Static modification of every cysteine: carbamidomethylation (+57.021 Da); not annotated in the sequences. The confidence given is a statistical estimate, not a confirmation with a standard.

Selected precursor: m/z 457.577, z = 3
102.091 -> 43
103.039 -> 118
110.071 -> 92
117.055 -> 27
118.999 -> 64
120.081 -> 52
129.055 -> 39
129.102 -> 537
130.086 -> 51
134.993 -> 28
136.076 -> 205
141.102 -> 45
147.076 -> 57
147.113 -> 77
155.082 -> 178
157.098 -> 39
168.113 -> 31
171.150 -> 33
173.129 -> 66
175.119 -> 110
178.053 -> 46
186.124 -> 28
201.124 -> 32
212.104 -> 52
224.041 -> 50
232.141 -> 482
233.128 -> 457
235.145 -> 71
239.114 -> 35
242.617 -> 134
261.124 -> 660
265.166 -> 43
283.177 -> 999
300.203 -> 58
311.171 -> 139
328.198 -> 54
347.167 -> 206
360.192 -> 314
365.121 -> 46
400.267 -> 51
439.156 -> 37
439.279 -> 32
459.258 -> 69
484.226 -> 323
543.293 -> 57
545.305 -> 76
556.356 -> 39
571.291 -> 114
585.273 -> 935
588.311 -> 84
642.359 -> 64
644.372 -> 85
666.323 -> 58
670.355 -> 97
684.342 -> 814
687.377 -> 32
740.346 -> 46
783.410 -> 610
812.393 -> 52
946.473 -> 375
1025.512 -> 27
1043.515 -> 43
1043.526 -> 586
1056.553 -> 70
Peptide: (carb)-KGVPYVVTHDGR
How sure: tentative, 55%
Observed mass: 1369.709 Da
Ions assigned: 175.119 = y1, 232.141 = y2, 347.167 = y3, 484.226 = y4, 242.617 = y4^2, 585.273 = y5, 684.342 = y6, 783.410 = y7, 946.473 = y8, 1043.526 = y9, 328.198 = b3, 588.311 = b5, 687.377 = b6, 1025.512 = y9-18, 212.104 = b2-17, 311.171 = b3-17, 571.291 = b5-17, 670.355 = b6-17, 300.203 = a3, 129.102 = internal GV-28, 157.098 = internal GV, 173.129 = internal VT-28, 201.124 = internal VT, 233.128 = internal PY-28, 239.114 = internal TH, 261.124 = internal PY, 360.192 = internal VPY, 459.258 = internal VPYV, 110.071 = imm. H, 136.076 = imm. Y

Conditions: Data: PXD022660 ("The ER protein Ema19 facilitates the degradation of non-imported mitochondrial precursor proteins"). Organisms in this study: Chlamydomonas reinhardtii and Saccharomyces cerevisiae. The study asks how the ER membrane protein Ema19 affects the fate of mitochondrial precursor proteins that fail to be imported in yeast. Experimental condition: material: cell lysate; medium: full medium with 2% glucose; extract: GFP-Trap co-immunoprecipitation, on-bead tryptic digest. Protease: trypsin. Data acquired on Q Exactive HF. The peak lists were processed by MaxQuant, which moves fragments of known charge to their 1+ m/z.